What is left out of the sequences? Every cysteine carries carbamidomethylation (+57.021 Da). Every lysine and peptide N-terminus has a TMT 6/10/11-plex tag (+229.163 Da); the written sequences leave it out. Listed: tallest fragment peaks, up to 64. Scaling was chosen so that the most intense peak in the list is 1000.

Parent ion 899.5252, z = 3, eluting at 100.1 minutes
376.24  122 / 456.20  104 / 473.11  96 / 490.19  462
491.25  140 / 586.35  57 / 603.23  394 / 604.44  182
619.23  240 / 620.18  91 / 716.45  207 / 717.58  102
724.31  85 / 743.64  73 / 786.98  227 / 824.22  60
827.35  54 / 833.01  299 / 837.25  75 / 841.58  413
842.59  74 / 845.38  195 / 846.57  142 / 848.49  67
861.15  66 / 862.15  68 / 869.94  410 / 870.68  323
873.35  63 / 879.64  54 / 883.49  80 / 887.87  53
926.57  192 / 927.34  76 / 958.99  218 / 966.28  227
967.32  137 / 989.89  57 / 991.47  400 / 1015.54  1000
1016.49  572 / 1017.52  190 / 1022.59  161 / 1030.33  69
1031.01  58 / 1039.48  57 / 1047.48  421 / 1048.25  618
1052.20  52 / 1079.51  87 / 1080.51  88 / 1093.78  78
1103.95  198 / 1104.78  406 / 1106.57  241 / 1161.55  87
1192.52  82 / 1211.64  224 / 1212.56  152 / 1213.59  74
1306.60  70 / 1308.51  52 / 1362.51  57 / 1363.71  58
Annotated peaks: 376.24 = y1, 490.19 = y2, 603.23 = y3, 845.38 = y5, 743.64 = y11^2+, 841.58 = y13^2+, 1039.48 = y17^2+, 456.20 = b2, 619.23 = b3, 1015.54 = b7, 1211.64 = b9, 869.94 = b14^2+, 926.57 = b15^2+, 1047.48 = b17^2+, 1103.95 = b18^2+, 1161.55 = b19^2+, 586.35 = y3-NH3, 827.35 = y5-H2O, 716.45 = y4 or b4, 991.47 = y16^2+ or b16^2+, 491.25 = y2 isotope, 620.18 = b3 isotope, 1016.49 = b7 isotope, 1212.56 = b9 isotope
Peptide matches:
1) LLYPADIPVGNDQLLEILNK | firm, 99%
PTMs: only the fixed ones
Error: -1.0 ppm
Intensity explained: 54%
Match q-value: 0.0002
Precursor neutral mass: 2695.554 Da

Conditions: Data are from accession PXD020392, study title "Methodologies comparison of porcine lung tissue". Sampled organism(s): Sus scrofa domesticus. Protease for the digest: trypsin. Instrument: Orbitrap Fusion Lumos, CID. Fragment m/z values are accurate only to about 0.5.